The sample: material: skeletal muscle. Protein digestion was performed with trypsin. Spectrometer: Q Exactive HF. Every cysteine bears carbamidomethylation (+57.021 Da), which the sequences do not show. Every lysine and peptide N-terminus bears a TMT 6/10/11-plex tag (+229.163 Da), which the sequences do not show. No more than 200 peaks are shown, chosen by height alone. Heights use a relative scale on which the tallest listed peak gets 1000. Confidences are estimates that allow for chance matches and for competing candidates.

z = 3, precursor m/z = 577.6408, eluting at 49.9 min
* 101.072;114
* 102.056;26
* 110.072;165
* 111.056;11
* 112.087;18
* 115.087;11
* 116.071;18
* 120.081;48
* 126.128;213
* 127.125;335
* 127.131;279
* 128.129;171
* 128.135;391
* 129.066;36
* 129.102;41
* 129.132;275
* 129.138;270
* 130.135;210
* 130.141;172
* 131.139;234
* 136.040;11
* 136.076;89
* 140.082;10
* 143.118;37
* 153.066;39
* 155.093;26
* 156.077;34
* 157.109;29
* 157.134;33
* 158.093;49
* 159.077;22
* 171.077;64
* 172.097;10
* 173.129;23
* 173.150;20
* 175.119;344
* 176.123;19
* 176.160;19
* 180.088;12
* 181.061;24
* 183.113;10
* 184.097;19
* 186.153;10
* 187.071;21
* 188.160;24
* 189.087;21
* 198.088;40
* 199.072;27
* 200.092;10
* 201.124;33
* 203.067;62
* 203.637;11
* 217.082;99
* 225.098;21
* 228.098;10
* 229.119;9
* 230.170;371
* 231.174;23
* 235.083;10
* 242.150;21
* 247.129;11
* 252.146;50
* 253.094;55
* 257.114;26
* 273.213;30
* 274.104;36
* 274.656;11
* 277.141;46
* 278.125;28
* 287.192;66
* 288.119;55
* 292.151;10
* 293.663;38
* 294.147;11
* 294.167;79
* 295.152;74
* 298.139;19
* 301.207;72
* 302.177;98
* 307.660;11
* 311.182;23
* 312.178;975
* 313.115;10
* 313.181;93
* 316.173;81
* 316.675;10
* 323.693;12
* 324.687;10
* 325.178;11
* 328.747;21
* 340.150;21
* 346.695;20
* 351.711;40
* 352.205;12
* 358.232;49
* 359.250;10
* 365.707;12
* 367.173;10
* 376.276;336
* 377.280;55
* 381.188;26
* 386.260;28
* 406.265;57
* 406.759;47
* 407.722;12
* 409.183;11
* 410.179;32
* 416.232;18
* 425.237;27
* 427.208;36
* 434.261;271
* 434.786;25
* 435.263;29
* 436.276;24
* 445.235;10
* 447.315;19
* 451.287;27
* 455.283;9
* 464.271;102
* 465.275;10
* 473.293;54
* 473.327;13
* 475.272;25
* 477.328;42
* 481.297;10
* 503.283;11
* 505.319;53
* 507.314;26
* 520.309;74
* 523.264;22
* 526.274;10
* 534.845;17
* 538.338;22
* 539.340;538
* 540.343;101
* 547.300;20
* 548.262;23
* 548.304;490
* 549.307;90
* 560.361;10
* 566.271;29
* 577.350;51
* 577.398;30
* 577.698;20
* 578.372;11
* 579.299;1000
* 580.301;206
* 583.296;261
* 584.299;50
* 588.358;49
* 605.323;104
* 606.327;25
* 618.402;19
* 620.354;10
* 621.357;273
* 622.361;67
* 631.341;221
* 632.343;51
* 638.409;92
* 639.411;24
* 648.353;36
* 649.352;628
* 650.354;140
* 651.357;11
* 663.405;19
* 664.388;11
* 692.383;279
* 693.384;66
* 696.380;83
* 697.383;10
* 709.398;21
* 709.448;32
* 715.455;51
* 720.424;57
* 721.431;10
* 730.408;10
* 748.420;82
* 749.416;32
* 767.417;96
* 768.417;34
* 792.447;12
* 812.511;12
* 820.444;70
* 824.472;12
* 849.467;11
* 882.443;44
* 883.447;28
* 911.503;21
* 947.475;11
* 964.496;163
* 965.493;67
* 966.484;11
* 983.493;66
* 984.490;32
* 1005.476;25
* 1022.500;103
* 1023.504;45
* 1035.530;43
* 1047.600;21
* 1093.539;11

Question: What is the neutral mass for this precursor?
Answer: A neutral mass of 1729.901 Da follows from (m/z − 1.00728) × 3.

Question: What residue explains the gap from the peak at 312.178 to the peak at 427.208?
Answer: Observed difference: 115.030. Matching residue: aspartate (D). Residue mass: 115.027.

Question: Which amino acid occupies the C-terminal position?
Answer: R, arginine.

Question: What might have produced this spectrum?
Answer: {"GFNTVTDAIGVDHR": "high, 99%"}

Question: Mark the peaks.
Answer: {"110.072": "imm H", "112.087": "imm R-NH3", "120.081": "imm F", "126.128": "reporter ion", "127.125": "reporter ion", "127.131": "reporter ion", "128.129": "reporter ion", "128.135": "reporter ion", "129.132": "reporter ion", "129.138": "reporter ion", "130.135": "reporter ion", "130.141": "reporter ion", "131.139": "reporter ion", "157.109": "y1-H2O", "158.093": "y1-NH3", "159.077": "int. DA-CO", "173.129": "int. TV-CO", "175.119": "y1", "176.123": "y1 13C", "183.113": "int. TV-H2O", "187.071": "int. DA", "189.087": "int. TD-CO", "199.072": "int. TD-H2O", "201.124": "int. TV", "217.082": "int. TD", "225.098": "int. DH-CO", "230.170": "cleaved tag", "231.174": "cleaved tag 13C", "242.150": "int. AIG", "253.094": "int. DH", "287.192": "b1", "288.119": "int. TDA", "292.151": "y5²⁺", "294.167": "y2-H2O", "295.152": "y2-NH3", "312.178": "y2", "313.181": "y2 13C", "406.265": "a2", "409.183": "int. GVDH", "410.179": "y3-NH3", "427.208": "y3", "434.261": "b2", "435.263": "b2 13C", "520.309": "a3", "526.274": "y4", "548.304": "b3", "549.307": "b3 13C", "566.271": "y5-NH3", "583.296": "y5", "584.299": "y5 13C", "621.357": "a4", "622.361": "a4 13C", "631.341": "b4-H2O", "632.343": "b4-H2O 13C", "649.352": "b4", "650.354": "b4 13C", "651.357": "b4 13C2", "696.380": "y6", "697.383": "y6 13C", "720.424": "a5", "721.431": "a5 13C", "730.408": "b5-H2O", "748.420": "b5", "767.417": "y7", "768.417": "y7 13C", "849.467": "b6", "882.443": "y8", "883.447": "y8 13C", "947.475": "b7-NH3", "964.496": "b7", "965.493": "b7 13C", "983.493": "y9", "984.490": "y9 13C", "1035.530": "b8"}